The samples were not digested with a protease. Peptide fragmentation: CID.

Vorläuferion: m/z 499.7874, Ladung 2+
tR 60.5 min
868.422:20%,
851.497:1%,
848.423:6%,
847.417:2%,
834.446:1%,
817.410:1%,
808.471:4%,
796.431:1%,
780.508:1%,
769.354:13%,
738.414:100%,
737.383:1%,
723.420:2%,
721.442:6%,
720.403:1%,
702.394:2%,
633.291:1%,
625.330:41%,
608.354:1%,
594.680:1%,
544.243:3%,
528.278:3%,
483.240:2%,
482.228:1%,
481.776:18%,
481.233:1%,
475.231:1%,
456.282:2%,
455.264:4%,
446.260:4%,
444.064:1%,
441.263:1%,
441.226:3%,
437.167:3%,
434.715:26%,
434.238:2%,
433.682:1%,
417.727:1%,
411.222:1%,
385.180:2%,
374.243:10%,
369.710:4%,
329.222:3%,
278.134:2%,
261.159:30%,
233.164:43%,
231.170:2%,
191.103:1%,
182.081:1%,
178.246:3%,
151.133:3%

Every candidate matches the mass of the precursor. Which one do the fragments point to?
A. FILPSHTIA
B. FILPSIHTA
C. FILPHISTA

Pick C, FILPHISTA.

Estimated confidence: 0.99
Labelled peaks: y2 at 191.10; a2 at 233.16; b2 at 261.16; y3 at 278.13; y7++ at 369.71; b3 at 374.24; b8-H2O++ at 446.26; b8++ at 455.26; y5 at 528.28; b5 at 608.35; y6 at 625.33; y7-H2O at 720.40; b6 at 721.44; y7 at 738.41; b7 at 808.47; y8 at 851.50